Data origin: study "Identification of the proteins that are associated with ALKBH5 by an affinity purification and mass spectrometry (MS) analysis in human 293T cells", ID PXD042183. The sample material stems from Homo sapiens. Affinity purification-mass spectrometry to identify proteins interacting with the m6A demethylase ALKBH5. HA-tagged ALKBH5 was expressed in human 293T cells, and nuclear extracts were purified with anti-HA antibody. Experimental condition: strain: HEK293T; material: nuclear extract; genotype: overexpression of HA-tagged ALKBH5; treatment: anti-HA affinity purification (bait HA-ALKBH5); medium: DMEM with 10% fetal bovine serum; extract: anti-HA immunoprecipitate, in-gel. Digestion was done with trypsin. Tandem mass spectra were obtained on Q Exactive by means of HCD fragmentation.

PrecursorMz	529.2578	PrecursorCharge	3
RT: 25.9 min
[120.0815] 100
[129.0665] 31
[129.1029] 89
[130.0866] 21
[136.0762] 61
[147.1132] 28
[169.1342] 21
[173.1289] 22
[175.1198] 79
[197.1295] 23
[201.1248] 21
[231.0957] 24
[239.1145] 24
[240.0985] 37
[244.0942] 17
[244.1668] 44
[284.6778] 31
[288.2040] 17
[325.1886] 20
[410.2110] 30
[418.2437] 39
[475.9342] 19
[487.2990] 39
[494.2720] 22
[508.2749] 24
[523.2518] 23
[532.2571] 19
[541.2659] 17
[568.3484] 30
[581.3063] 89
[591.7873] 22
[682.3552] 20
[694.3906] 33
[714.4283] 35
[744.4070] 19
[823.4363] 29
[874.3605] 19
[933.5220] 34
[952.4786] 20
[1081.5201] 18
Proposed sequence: QQFTEEEIYKDR 99%
Mods: none
Monoisotopic mass: 1584.7420 Da
Error: +6.0 ppm
Explained intensity: 48%
Backbone bonds with an ion: 8 of 11
Source protein: RNA polymerase II-associated factor 1 homolog (PAF1, Q8N7H5)
Location: 161-172
Protein's organism: Homo sapiens
Fragment matches: imm(F) = 120.0815 | y4 = 581.3063 | y1 = 175.1198 | imm(Y) = 136.0762 | y3 = 418.2437 | b2-NH3 = 240.0985 | y5 = 694.3906 | y6 = 823.4363 | b2-H2O = 239.1145 | precursor-H2O(3+) = 523.2518 | y9(2+) = 591.7873 | y7 = 952.4786 | b7-H2O = 874.3605 | y8-H2O(2+) = 532.2571 | y8 = 1081.5201 | y8(2+) = 541.2659